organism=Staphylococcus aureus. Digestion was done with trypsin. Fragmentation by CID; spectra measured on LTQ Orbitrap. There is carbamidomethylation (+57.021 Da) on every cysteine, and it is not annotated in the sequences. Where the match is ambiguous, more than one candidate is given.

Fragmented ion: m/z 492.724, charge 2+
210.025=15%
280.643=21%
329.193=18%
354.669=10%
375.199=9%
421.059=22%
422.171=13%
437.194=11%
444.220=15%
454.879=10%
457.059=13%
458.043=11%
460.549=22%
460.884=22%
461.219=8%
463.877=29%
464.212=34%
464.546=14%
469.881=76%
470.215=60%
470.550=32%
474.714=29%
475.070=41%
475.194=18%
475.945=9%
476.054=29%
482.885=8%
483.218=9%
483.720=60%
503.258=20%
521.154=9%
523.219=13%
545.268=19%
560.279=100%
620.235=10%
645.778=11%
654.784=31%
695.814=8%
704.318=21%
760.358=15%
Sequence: EFYTDGPR (0.99)
Theoretical neutral mass: 983.4349 Da; Share of listed intensity explained: 16%; Bonds covered: 4 of 7; Observed mass: 983.433 Da
Peak assignments: 329.19 y3+; 354.67 y6++; 422.17 b3-H2O+; 444.22 y4+; 483.72 parent-H2O++; 523.22 b4-H2O+; 545.27 y5+